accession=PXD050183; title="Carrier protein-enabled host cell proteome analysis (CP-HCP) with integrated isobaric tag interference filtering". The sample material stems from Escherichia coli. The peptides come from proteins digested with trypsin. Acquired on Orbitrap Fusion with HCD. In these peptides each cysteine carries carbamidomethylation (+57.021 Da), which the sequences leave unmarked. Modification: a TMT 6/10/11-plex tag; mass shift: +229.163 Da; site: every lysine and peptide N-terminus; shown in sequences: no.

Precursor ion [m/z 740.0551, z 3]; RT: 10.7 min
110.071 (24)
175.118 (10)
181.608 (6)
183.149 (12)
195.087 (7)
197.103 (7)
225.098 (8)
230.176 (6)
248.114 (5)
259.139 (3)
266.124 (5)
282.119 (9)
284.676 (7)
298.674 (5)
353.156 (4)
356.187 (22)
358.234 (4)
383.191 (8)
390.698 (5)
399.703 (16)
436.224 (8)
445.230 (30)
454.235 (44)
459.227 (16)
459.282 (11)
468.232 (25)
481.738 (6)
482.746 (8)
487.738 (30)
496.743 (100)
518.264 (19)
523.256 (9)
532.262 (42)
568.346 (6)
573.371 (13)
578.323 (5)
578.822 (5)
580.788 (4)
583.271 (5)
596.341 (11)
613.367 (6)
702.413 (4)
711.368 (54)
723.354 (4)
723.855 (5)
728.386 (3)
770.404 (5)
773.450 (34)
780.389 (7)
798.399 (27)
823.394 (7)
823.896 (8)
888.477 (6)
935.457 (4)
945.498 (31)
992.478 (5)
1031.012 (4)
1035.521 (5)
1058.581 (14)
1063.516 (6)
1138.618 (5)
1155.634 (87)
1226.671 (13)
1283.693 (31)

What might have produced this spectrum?
#1 AGTHDSHGAPLGDAEIALTR (confidence 99%)

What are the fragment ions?
175.12 = y1; 573.37 = y5; 702.41 = y6; 773.45 = y7; 888.48 = y8; 945.50 = y9; 1058.58 = y10; 1155.63 = y11; 578.32 = y11^2; 1226.67 = y12; 1283.69 = y13; 358.23 = b2; 459.28 = b3; 596.34 = b4; 298.67 = b4^2; 711.37 = b5; 356.19 = b5^2; 798.40 = b6; 399.70 = b6^2; 935.46 = b7; 468.23 = b7^2; 992.48 = b8; 496.74 = b8^2; 1063.52 = b9; 532.26 = b9^2; 580.79 = b10^2; 723.35 = b13^2; 823.39 = b15^2; 259.14 = y2-17; 436.22 = y8-17^2; 1138.62 = y11-17; 780.39 = b6-18; 390.70 = b6-18^2; 459.23 = b7-18^2; 487.74 = b8-18^2; 523.26 = b9-18^2; 568.35 = a4; 770.40 = a6; 1035.52 = a9; 195.09 = internal-HG; 197.10 = internal-SH-28; 225.10 = internal-SH; 266.12 = internal-HGA; 282.12 = internal-SHG; 353.16 = internal-SHGA; 383.19 = internal-PLGD; 454.24 = internal-PLGDA; 583.27 = internal-PLGDAE; 110.07 = immonium H; 578.82 = y11^2 isotope; 723.86 = b13^2 isotope; 823.90 = b15^2 isotope